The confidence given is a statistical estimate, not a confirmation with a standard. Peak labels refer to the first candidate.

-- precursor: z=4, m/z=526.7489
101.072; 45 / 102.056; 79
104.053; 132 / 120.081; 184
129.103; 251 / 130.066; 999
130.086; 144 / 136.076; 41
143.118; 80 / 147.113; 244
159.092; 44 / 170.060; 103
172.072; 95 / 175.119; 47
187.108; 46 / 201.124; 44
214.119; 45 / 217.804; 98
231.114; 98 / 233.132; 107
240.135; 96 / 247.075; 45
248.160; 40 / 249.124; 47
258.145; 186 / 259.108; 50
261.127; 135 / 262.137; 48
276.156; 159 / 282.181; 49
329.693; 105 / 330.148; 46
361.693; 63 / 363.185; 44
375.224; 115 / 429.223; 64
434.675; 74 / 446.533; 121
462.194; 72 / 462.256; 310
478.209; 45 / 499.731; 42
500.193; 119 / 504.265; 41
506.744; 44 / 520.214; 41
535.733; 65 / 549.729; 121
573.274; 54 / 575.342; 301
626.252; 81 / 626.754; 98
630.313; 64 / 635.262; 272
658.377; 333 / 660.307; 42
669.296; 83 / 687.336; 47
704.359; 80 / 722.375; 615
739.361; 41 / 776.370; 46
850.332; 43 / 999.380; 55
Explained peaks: 147.113 -> y1 | 276.156 -> y2 | 375.224 -> y3 | 462.256 -> y4 | 575.342 -> y5 | 722.375 -> y6 | 361.693 -> y6(2+) | 434.675 -> b7(2+) | 999.380 -> b8 | 500.193 -> b8(2+) | 549.729 -> b9(2+) | 635.262 -> b11(2+) | 129.103 -> y1-H2O | 130.086 -> y1-NH3 | 258.145 -> y2-H2O | 658.377 -> y6-CH4SO | 704.359 -> y6-H2O | 329.693 -> y6-CH4SO(2+) | 478.209 -> b4-H2O | 850.332 -> b7-H2O | 626.252 -> b11-H2O(2+) | 626.754 -> b11-NH3(2+) | 172.072 -> internal NG | 187.108 -> internal SV | 201.124 -> internal LS | 214.119 -> internal VN | 233.132 -> internal IM[Oxidation]-CO | 247.075 -> internal DM | 261.127 -> internal IM[Oxidation] | 101.072 -> immonium Q | 102.056 -> immonium E | 104.053 -> immonium M
Candidates: {"DDKHEQDMVNGIM[Oxidation]LSVEK": "99%"}
Modifications: oxidation on M13
Error: +2.5 ppm
Matched intensity: 61%
Backbone bonds with an ion: 10 of 17
Organism: Homo sapiens
Order not fixed by the main ion series: D1-D7, N10-G11

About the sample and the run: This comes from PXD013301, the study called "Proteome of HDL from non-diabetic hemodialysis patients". The sample derives from Homo sapiens. The proteins had been digested by trypsin. MS/MS acquired on Q Exactive.